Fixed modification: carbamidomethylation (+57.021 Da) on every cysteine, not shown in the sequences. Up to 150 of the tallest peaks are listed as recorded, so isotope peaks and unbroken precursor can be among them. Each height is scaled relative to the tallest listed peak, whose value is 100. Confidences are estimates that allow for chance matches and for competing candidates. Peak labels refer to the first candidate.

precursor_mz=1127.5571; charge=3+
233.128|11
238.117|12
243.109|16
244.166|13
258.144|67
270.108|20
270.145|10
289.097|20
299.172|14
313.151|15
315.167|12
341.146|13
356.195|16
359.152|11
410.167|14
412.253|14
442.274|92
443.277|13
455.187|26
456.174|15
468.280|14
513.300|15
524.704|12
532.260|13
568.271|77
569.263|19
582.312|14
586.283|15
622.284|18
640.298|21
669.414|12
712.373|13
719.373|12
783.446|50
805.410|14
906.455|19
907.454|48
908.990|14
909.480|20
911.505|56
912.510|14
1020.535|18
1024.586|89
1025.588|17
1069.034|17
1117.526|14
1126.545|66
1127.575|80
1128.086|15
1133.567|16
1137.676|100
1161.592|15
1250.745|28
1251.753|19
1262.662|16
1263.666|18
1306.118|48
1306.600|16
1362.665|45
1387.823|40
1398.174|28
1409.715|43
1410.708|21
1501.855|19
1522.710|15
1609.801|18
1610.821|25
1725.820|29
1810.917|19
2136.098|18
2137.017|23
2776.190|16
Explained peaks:
243.109,internal QN
270.108,b(3)-H2O
299.172,internal ANL
341.146,b(4)-H2O
356.195,internal LQN
359.152,b(4)
412.253,internal NLAI
442.274,y(4)
443.277,y(4) M+1
455.187,b(5)-H2O
456.174,b(5)-NH3
568.271,b(6)-H2O
569.263,b(6)-NH3
586.283,b(6)
640.298,b(7)-NH3
669.414,y(6)
783.446,y(7)
908.990,y(16)++
911.505,y(8)
912.510,y(8) M+1
1024.586,y(9)
1025.588,y(9) M+1
1137.676,y(10)
1161.592,y(20)++
1250.745,y(11)
1251.753,y(11) M+1
1306.118,y(22)++
1362.665,y(23)++
1387.823,y(12)
1398.174,y(24)++
1501.855,y(13)
2136.098,y(19)
Candidate: ETGANLAICQ(deam)WGFDDEANHLLLQNNLPAVR
Certainty: tentative, 60%
Lower-ranked matches: ETGANLAICQWGFDDEAN(deam)HLLLQNNLPAVR (speculative, 20%)
Same sequence; the site is what is uncertain.
Observed mass: 3379.649 Da

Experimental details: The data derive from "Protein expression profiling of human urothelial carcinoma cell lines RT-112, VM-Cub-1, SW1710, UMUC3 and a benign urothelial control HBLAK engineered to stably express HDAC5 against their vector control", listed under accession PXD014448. Sample species: Homo sapiens. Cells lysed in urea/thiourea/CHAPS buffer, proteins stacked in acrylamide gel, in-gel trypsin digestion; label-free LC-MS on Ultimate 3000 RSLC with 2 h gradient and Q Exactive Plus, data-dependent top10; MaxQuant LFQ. Sample details: strain: RT-112; material: cultured cells; genotype: HDAC5 overexpression (lentiviral); health: urothelial carcinoma; medium: DMEM GlutaMAX with 10% fetal calf serum. Digestion: trypsin. Peptide fragmentation: HCD.